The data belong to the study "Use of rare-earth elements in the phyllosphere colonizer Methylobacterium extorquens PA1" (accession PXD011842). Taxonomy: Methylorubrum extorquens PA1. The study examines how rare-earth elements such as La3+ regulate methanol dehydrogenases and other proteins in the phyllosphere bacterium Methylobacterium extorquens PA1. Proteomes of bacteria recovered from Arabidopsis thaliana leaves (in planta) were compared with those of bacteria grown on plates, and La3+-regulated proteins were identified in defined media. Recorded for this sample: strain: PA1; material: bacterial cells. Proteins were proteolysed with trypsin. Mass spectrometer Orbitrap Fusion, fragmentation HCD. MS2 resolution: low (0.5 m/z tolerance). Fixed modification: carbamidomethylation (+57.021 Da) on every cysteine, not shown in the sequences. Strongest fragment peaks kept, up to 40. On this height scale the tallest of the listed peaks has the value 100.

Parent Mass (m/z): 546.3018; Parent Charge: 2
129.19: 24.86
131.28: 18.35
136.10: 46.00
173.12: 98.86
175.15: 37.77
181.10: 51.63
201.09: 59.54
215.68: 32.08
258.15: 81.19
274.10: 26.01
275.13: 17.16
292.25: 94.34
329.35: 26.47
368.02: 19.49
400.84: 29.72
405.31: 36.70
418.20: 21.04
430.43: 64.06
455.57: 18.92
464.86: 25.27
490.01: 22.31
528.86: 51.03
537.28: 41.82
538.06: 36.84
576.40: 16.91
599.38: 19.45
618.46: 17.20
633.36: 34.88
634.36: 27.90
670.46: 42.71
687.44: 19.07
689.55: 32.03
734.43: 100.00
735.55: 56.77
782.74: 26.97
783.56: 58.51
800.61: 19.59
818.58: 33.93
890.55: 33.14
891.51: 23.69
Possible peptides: {"YQLAADRVR": "very high, 99%"}
Molecular formula: C47H78N16O14
Theoretical neutral mass: 1090.5883 Da
Matched intensity: 29%
Bond coverage: 6 of 8
Neutral mass: 1090.589 Da
Assigned peaks:
129.19: 24.86 = unknown
131.28: 18.35 = unknown
136.10: 46.00 = unknown
173.12: 98.86 = unknown
175.15: 37.77 = y(1)
181.10: 51.63 = unknown
201.09: 59.54 = unknown
215.68: 32.08 = unknown
258.15: 81.19 = unknown
274.10: 26.01 = b(2)-H2O or y(2)
275.13: 17.16 = unknown
292.25: 94.34 = b(2)
329.35: 26.47 = unknown
368.02: 19.49 = unknown
400.84: 29.72 = y(7)^2+ or b(7)-H2O^2+
405.31: 36.70 = b(3)
418.20: 21.04 = unknown
430.43: 64.06 = y(3)
455.57: 18.92 = unknown
464.86: 25.27 = y(8)^2+
490.01: 22.31 = unknown
528.86: 51.03 = unknown
537.28: 41.82 = prec-H2O^2+
538.06: 36.84 = unknown
576.40: 16.91 = unknown
599.38: 19.45 = y(5)-NH3
618.46: 17.20 = unknown
633.36: 34.88 = unknown
634.36: 27.90 = unknown
670.46: 42.71 = unknown
687.44: 19.07 = y(6)
689.55: 32.03 = unknown
734.43: 100.00 = unknown
735.55: 56.77 = unknown
782.74: 26.97 = unknown
783.56: 58.51 = unknown
800.61: 19.59 = y(7)
818.58: 33.93 = b(7)
890.55: 33.14 = unknown
891.51: 23.69 = unknown